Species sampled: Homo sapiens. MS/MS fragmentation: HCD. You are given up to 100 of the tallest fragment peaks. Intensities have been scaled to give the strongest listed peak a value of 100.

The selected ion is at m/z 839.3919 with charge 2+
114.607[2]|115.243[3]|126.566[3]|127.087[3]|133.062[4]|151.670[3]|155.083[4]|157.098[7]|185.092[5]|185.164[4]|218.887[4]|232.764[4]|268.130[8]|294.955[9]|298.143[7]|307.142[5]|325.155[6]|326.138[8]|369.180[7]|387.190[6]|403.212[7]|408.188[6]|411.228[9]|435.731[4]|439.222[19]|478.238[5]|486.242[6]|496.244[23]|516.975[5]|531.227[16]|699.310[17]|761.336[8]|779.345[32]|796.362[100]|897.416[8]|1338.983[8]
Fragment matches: 133.062 is y1 +N | 699.310 is y7 | 796.362 is y8 +P | 897.416 is y9 +T | 326.138 is b3 +[Gln->pyro-Glu]-QDV | 439.222 is b4 +L | 496.244 is b5 +G | 779.345 is y8-NH3 | 478.238 is b5-H2O | 298.143 is a3 | 411.228 is a4 | 127.087 is internal-GP-CO | 155.083 is internal-GP | 157.098 is internal-PS-CO | 185.092 is internal-PS | 387.190 is internal-PSTT | 403.212 is internal-PPAH
Best hit: [Gln->pyro-Glu]-QDVLGPSTTPPAHSSSN [strong]
Modifications: cyclisation to pyroglutamate on the N-terminus; Theoretical neutral mass: 1676.7642 Da; Precursor mass error: +3.0 ppm; Backbone bonds with an ion: 7 of 16; Protein's organism: Homo sapiens; Observed mass: 1676.769 Da; Residues whose order the peaks leave open: Q1-V3, P6-T8, P11-S16